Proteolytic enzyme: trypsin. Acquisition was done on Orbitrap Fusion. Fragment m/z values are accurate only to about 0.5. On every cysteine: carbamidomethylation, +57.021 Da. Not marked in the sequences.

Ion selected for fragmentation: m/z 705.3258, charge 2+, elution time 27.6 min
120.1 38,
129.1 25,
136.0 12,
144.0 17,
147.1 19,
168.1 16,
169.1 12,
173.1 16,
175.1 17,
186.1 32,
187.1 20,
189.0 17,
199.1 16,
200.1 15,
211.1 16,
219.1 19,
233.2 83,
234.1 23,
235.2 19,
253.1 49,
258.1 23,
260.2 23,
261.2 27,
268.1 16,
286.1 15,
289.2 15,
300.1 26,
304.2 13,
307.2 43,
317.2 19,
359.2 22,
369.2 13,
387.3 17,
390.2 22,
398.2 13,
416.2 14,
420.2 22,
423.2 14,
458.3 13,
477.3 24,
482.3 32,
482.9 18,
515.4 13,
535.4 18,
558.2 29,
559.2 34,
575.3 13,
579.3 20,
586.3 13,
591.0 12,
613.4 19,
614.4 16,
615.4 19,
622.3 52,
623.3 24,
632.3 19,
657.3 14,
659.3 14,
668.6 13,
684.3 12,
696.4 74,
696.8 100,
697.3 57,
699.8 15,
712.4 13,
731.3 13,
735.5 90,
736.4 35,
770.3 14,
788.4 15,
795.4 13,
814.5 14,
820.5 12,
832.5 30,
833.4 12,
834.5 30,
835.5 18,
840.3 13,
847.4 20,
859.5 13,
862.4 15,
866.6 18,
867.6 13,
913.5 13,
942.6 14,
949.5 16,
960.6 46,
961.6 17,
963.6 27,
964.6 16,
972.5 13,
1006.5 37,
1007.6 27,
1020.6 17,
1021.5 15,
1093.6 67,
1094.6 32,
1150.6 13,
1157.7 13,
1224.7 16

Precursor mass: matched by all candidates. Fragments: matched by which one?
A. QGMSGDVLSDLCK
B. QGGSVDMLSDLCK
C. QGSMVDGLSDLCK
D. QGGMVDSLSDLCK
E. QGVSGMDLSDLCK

A, peptide QGMSGDVLSDLCK.

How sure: almost certain, 99%
Labelled peaks: {"735.5": "y6", "696.4": "precursor-H2O^2+", "1093.6": "y10", "622.3": "y5", "307.2": "y2", "1006.5": "y9", "736.4": "y6 13C", "559.2": "b6-NH3", "186.1": "b2", "1094.6": "y10 13C", "834.5": "y7", "558.2": "b6-H2O", "1007.6": "y9 13C", "300.1": "b3-NH3", "129.1": "y1-H2O", "623.3": "y5 13C", "420.2": "y3", "317.2": "b3", "147.1": "y1", "835.5": "y7 13C", "535.4": "y4", "168.1": "b2-H2O", "949.5": "y8", "1224.7": "y11", "289.2": "a3 or y2-H2O", "788.4": "b8", "657.3": "b7-H2O", "972.5": "b10-H2O"}